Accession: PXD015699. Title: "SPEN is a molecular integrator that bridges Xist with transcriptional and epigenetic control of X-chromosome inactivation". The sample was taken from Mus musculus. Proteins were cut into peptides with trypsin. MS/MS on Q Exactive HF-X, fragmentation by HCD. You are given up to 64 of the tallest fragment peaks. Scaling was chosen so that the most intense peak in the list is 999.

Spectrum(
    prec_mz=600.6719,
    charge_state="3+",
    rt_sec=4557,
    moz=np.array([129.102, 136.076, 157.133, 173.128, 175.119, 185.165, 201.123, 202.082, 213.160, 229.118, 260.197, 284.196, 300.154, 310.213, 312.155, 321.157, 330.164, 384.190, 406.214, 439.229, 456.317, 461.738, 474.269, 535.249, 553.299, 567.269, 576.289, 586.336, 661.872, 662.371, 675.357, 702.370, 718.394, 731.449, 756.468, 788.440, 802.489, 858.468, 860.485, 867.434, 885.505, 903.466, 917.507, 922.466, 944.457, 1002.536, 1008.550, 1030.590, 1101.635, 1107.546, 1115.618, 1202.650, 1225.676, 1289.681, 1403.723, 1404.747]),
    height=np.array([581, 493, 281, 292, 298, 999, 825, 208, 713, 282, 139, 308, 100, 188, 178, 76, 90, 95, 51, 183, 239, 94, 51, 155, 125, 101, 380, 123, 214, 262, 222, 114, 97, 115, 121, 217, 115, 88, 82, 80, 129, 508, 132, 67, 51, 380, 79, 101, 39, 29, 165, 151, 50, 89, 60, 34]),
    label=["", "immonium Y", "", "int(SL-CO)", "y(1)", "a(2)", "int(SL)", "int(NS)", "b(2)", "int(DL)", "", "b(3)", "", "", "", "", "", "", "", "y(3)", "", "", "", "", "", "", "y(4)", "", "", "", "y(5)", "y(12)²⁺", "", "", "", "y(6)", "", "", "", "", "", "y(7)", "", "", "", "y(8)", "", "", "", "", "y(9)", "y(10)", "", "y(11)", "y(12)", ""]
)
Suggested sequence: VLALNSSLVDLVHYTR [very strong, 99%]
Cleavages seen: 13 of 15 | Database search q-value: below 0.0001 | Protein match: AF4/FMR2 family member 1 (Aff1, O88573) | Species: Mus musculus | Observed mass: 1798.994 Da | Order taken from the database: V1-L2, Y14-T15
Probably mixed in: VALDALVLQMK [z=2] - 406.214 -> y(3) | 731.449 -> y(6) | 802.489 -> y(7) | 917.507 -> y(8) | 1030.590 -> y(9) | 1101.635 -> y(10)